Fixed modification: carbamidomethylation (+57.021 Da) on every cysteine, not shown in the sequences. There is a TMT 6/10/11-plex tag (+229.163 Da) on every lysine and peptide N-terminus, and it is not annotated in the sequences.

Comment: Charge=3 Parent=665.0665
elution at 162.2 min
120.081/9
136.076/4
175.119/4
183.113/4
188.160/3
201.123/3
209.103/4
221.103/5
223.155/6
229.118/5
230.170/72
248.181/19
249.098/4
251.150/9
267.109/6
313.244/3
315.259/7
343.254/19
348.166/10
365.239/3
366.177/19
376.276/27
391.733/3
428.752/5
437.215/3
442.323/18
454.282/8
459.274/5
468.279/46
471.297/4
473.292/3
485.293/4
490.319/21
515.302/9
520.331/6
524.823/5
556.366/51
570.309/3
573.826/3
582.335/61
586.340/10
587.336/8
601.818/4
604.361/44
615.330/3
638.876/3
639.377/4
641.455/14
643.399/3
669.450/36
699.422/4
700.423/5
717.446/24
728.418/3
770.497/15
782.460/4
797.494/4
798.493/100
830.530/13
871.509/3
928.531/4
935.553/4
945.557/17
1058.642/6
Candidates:
#1 LVNLQ[Deamidated]HLDLLNNK, near certain
Mods: deamidation on Q5
Calculated mass: 1992.1774 Da
Error: +0.2 ppm
Matched intensity: 82%
Bonds covered: 12 of 12
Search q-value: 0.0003
Protein match: Leucine-rich repeat-containing protein 59 (LRRC59, Q96AG4)
Fragment ions:
y1: 376.276
y2: 490.319
y3: 604.361
y4: 717.446
y5: 830.530
y6: 945.557
y7: 1058.642
b1: 343.254
b2: 442.323
b3: 556.366
b4: 669.450
b5: 798.493
b6: 935.553
b6++: 468.279
b7++: 524.823
b8++: 582.335
b9++: 638.876
y2-NH3: 473.292
y3-NH3: 587.336
y4-NH3: 700.423
y6-NH3: 928.531
b6-H2O++: 459.274
b8-NH3++: 573.826
a1: 315.259
a4: 641.455
a5: 770.497
int LD-CO: 201.123
int HL-CO: 223.155
int LD: 229.118
int HL: 251.150
int Q[Deamidated]H: 267.109
int HLD: 366.177
whole tag: 230.170
b9++ 13C: 639.377

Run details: The sample was obtained from Homo sapiens. Conditions of this sample: material: lung tissue; clinical group: never-smoker lung adenocarcinoma without EGFR or ALK alteration; extract: tryptic peptides, high-pH reversed-phase fraction, global proteome; fraction: 17. For digestion, trypsin was used. Data were collected with HCD fragmentation on Q Exactive.